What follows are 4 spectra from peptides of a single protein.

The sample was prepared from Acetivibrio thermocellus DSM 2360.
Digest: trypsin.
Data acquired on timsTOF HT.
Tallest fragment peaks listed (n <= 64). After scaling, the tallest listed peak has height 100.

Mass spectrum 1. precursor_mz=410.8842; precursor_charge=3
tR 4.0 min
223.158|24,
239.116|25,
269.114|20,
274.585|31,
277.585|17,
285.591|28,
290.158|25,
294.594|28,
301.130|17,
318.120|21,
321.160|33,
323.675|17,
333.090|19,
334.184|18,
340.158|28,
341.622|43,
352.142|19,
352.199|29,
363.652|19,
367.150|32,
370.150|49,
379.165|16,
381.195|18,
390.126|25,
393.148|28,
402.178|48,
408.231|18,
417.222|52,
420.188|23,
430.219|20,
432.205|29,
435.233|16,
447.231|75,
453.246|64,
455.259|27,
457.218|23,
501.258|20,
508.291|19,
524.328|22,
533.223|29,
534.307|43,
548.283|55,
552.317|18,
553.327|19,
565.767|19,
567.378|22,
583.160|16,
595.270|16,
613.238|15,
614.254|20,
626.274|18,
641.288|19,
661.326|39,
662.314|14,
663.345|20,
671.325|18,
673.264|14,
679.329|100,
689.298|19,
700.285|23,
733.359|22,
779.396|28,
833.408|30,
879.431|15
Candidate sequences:
- HITTVMTHYK	98%
Fragment annotation: y5+ (679.33), y3+ (447.23), b4+ (453.25), y4+ (548.28), internal THY (402.18), b5-H2O+ (534.31), b3+ (352.20), a2+ (223.16), b3-H2O+ (334.18), b5+ (552.32), b4-H2O+ (435.23), y7+ (879.43)

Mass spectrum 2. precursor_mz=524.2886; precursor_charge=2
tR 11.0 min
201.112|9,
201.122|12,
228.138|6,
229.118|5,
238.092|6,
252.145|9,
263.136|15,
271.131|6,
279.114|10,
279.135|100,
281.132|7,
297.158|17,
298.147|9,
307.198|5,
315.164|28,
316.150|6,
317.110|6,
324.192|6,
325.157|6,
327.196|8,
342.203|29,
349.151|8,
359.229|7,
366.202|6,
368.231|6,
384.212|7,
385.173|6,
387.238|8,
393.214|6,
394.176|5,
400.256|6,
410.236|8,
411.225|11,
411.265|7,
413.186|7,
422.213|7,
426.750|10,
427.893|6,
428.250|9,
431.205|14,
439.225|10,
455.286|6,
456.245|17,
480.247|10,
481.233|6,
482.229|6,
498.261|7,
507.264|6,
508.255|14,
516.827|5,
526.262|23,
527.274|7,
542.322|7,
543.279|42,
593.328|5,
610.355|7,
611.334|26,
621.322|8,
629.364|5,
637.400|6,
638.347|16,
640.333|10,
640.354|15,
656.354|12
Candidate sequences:
- DLLNSLIPY	99%
Fragment annotation: y2+ (279.14), b5+ (543.28), b3+ (342.20), internal LNS (315.16), b4+ (456.25), internal LNS-H2O (297.16), b6-H2O+ (638.35), a2+ (201.12), b4-NH3+ (439.23), a4+ (428.25), b3-H2O+ (324.19), b2+ (229.12)

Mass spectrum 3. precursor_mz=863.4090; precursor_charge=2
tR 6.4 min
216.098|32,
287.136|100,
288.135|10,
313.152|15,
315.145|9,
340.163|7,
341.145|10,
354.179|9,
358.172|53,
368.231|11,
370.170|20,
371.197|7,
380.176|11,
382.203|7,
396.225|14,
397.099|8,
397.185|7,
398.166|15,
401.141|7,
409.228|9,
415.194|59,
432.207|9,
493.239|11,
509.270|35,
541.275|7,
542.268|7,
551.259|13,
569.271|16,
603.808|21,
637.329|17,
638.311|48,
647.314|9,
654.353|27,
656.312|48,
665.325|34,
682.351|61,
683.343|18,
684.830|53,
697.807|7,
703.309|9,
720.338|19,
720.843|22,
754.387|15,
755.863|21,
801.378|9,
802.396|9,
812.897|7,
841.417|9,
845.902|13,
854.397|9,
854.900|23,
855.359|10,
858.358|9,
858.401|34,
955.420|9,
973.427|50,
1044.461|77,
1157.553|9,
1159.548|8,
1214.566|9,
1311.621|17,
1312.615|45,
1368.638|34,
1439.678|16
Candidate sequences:
- TNAAGPGIADGYENFTK	99%
Fragment annotation: b3+ (287.14), y9+ (1044.46), b8+ (682.35), b5+ (415.19), b4+ (358.17), y13++ (684.83), y8+ (973.43), y12++ (656.31), y5+ (638.31), y4+ (509.27), b8-NH3+ (665.33), y7+ (858.40), y13+ (1368.64), b2+ (216.10), a8+ (654.35), precursor-NH3++ (854.90), y14++ M+1 (720.84), y15++ (755.86), y14++ (720.34), y12+ (1311.62), b7+ (569.27), y14+ (1439.68), b5-NH3+ (398.17), b7-H2O+ (551.26), b4-NH3+ (341.15), y10+ (1157.55), y11+ (1214.57), y12-H2O++ (647.31), y8-H2O+ (955.42), y6+ (801.38), precursor-H2O++ (854.40), a7+ (541.28), b5-H2O+ (397.19), b4-H2O+ (340.16)

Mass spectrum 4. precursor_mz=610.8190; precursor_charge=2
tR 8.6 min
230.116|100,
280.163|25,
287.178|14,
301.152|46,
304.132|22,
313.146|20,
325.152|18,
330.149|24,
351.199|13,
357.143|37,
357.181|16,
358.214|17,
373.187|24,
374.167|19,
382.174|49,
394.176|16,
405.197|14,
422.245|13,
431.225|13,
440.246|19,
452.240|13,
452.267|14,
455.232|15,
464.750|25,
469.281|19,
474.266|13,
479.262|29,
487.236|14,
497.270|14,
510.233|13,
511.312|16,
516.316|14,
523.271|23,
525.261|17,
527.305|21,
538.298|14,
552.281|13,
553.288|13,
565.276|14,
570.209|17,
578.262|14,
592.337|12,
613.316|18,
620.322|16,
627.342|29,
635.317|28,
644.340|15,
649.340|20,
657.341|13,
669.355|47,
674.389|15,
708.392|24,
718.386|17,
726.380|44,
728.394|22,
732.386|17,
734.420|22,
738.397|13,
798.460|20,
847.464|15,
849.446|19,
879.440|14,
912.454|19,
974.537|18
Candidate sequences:
- FAYIGPISAAPN	99%
Fragment annotation: y2+ (230.12), b3+ (382.17), y7+ (669.36), y3+ (301.15), y8+ (726.38), b6+ (649.34), b8+ (849.45), b5+ (552.28)

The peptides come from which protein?
Endo-1,4-beta-xylanase Z (xynZ, P10478).

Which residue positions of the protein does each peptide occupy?
TNAAGPGIADGYENFTK (127-143), DLLNSLIPY (144-152), FAYIGPISAAPN (189-200), HITTVMTHYK (625-634).

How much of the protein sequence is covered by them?
Coverage: 48 of 837 residues, 6%.